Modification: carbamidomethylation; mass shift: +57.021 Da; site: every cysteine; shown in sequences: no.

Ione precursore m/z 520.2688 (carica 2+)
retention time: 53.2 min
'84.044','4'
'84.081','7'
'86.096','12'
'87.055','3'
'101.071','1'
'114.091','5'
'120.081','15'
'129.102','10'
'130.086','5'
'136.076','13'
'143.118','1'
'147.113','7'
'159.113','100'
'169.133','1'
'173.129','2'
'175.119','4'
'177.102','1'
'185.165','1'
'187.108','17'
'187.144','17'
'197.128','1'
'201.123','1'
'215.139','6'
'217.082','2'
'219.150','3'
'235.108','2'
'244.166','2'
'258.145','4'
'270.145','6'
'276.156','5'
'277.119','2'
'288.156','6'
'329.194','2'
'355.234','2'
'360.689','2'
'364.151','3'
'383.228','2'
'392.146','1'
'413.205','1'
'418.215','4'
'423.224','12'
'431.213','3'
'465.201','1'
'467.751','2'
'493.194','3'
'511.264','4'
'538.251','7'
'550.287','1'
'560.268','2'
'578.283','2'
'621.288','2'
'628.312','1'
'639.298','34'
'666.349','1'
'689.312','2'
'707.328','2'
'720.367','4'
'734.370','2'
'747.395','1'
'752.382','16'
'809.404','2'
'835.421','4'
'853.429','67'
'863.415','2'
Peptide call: SVTLTDFEK 0.99
Mods: none
Theoretical neutral mass: 1038.5233 Da
Explained intensity: 85%
Bond coverage: 7 of 8
Protein: Obg-like ATPase 1 (KIW84_044067, A0A9D5ASJ5)
Position in protein: 232-240
Species: Pisum sativum
Ions assigned: 147.11: y1, 276.16: y2, 423.22: y3, 538.25: y4, 639.30: y5, 752.38: y6, 853.43: y7, 187.11: b2, 288.16: b3, 129.10: y1-18, 130.09: y1-17, 258.15: y2-18, 621.29: y5-18, 734.37: y6-18, 835.42: y7-18, 418.22: y7-18^2, 467.75: y8-18^2, 270.15: b3-18, 383.23: b4-18, 159.11: a2, 511.26: precursor-18^2, 173.13: int VT-28, 187.14: int TL-28, 197.13: int TL-18, 201.12: int VT, 215.14: int TL, 217.08: int TD, 277.12: int FE, 364.15: int TDF, 392.15: int DFE, 431.21: int TLTD, 493.19: int TDFE, 84.04: imm(E-18), 84.08: imm(K-17), 86.10: imm(L/I), 120.08: imm(F)

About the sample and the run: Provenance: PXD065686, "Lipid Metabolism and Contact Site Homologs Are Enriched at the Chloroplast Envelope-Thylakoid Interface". This sample is of Lathyrus oleraceus origin. Conditions of this sample: material: chloroplast membrane fraction; extract: sucrose gradient membrane fraction, in-gel tryptic digest. Enzymatic digestion was performed using trypsin. The instrument in this experiment was Orbitrap Eclipse.